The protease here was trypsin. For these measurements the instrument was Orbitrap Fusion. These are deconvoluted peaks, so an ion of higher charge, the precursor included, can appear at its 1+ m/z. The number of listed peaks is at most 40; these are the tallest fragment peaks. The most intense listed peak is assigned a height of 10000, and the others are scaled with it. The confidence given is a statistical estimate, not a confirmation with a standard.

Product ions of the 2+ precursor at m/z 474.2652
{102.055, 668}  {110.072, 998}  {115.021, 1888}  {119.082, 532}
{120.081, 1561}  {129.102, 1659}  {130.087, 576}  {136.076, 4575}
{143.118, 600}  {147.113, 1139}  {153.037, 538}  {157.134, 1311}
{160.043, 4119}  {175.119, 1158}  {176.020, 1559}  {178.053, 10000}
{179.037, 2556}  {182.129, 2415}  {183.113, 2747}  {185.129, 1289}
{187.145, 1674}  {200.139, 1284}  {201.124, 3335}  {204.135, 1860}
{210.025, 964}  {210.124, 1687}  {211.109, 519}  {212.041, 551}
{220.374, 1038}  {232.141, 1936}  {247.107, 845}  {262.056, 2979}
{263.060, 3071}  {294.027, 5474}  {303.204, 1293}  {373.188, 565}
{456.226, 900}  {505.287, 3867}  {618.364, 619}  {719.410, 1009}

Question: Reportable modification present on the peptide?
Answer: Modifications to report: none.

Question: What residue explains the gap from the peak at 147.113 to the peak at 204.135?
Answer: Subtraction gives 57.022, which matches the residue mass of glycine (G) (57.021).

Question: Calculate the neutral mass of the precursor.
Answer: Multiplying (m/z − 1.00728) by 2 gives a neutral mass of 946.516 Da.

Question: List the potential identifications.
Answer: EVTIAMVGK - very high, 99%

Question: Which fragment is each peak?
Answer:
147.113,y1
204.135,y2
303.204,y3
505.287,y5
618.364,y6
719.410,y7
129.102,y1-H2O
130.087,y1-NH3
211.109,b2-H2O
102.055,a1
201.124,a2

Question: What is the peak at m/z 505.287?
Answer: m/z 505.287 corresponds to y5, i.e. the last 5 residues (AMVGK), charge 1+.

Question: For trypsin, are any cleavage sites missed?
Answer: The peptide contains none.

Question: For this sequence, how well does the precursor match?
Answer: Calculation gives m/z 474.2652, hence an error of +0.1 ppm.

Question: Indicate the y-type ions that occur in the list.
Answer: y1, y2, y3, y5, y6 and y7.